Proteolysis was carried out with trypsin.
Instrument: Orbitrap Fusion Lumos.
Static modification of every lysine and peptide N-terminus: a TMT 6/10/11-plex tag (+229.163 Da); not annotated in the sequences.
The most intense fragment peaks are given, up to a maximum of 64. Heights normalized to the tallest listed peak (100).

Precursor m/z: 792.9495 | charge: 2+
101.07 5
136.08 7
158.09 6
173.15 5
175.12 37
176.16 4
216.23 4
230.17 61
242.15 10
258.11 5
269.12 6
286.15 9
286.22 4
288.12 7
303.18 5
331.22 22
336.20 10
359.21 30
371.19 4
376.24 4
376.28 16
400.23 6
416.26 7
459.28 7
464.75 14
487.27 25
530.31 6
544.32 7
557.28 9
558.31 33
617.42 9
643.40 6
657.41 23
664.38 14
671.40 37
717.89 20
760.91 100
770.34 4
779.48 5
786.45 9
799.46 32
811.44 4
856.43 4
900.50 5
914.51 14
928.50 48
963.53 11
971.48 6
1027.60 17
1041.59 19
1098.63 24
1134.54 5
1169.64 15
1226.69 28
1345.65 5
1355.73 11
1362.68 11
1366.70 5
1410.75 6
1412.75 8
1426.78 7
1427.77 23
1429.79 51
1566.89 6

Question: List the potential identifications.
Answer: EQALQELQLQR
Probability correct: 99%

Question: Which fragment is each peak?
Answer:
230.17  cleaved tag
928.50  b6
175.12  y1
671.40  b4
558.31  b3
799.46  b5
359.21  b1
1226.69  y10
487.27  b2
1098.63  y9
657.41  y5
331.22  a1
1041.59  b7
1027.60  y8
1169.64  b8
914.51  y7
242.15  int(LQ)
786.45  y6
286.15  y2-NH3
416.26  y3
459.28  a2
544.32  y4
530.31  a3
158.09  y1-NH3
643.40  a4
900.50  a6
303.18  y2
101.07  imm. Q
258.11  int(QE)
371.19  int(LQE)

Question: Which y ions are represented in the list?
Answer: y1, y2, y3, y4, y5, y6, y7, y8, y9 and y10.